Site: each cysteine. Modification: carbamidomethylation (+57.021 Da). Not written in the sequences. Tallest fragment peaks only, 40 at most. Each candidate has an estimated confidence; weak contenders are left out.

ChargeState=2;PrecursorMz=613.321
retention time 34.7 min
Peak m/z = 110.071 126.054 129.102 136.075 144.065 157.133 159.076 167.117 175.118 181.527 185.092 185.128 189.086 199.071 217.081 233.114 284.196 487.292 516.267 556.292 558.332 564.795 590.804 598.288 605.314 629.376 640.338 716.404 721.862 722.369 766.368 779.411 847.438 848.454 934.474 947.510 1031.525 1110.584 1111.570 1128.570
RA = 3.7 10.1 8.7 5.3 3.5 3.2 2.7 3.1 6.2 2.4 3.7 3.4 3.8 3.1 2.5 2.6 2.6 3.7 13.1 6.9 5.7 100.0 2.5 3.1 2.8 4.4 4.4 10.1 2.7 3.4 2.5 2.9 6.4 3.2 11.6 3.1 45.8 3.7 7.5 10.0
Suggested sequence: PPPSMSAAGLAAR
Chance of being right: 0.99
Competing matches: -
Mods: none; Cleavages seen: 9 of 12; Protein match: Serine/arginine repetitive matrix protein 2 (SRRM2, Q9UQ35); Residues whose order the peaks leave open: G9-A12
Peaks accounted for: y1 at 175.118 | y5 at 487.292 | y6 at 558.332 | y7 at 629.376 | y8 at 716.404 | y9 at 847.438 | y10 at 934.474 | y11 at 1031.525 | y11^2+ at 516.267 | y12 at 1128.570 | y12^2+ at 564.795 | y12-18 at 1110.584 | y12-17 at 1111.570 | a2 at 167.117 | internal-LA-28 at 157.133 | internal-SA at 159.076 | internal-PS at 185.092 | internal-LA at 185.128

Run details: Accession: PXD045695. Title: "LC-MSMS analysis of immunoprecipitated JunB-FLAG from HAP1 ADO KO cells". This one is from Homo sapiens. Flag-Trap immunoprecipitation of JUNB-FLAG, on-bead reduction (DTT), alkylation (chloroacetamide), overnight Arg-C digestion, C18 desalting; nanoLC (Ultimate 3000, EASY-spray) coupled to Orbitrap Eclipse, label-free DDA. Recorded for this sample: strain: HAP1; material: cells; genotype: ADO knockout, transfected with JUNB-FLAG plasmid; health: chronic myelogenous leukemia derived cell line; treatment: non-targeting control siRNA; dose: 25 nM siRNA; medium: IMDM; extract: JUNB-FLAG immunoprecipitation (Flag-Trap), Arg-C digest. Acquisition: HCD on Orbitrap Eclipse.